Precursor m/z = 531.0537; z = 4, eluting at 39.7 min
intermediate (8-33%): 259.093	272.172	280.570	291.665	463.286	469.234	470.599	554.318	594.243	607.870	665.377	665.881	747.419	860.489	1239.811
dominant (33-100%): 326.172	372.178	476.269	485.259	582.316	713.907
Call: IEEIPLPDLLQLFHTSKK [confident]
PTMs: none; Molecular formula: C99H161N23O28; Precursor mass error: -1.2 ppm; Matched intensity: 84%; Cleavages seen: 9 of 17; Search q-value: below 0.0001; Neutral mass: 2120.186 Da; Residues whose order the peaks leave open: I1-E3, L9-Q11, F13-H14, T15-K18
Assigned peaks: int. EE 259.093 | int. LPD 326.172 | b3 372.178 | y4 463.286 | y12(3+) 476.269 | b4 485.259 | a5 554.318 | b5 582.316 | y10(2+) 607.870 | y11(2+) 665.377 | y11(2+) 13C 665.881 | y12(2+) 713.907 | y6 747.419 | y7 860.489

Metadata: In terms of species, the sample is from Myxococcus xanthus. The study asks how the diguanylate cyclase DmxA is recruited to the cell division site in Myxococcus xanthus and how its cytokinesis-timed c-di-GMP burst yields phenotypically similar daughter cells. Proximity labelling with miniTurbo-tagged baits (DmxA, FtsK) versus an sfGFP-miniTurbo control was used in cephalexin-treated cells to find divisome partners. Sample conditions: material: cells; treatment: biotin 100 µM and cephalexin 35 µg/ml; time: 4 h; medium: 1% CTT liquid medium; extract: streptavidin enrichment of biotinylated proteins, on-bead tryptic digest. Cleavage enzyme: trypsin. Instrument = Orbitrap Exploris 480; fragmentation = HCD.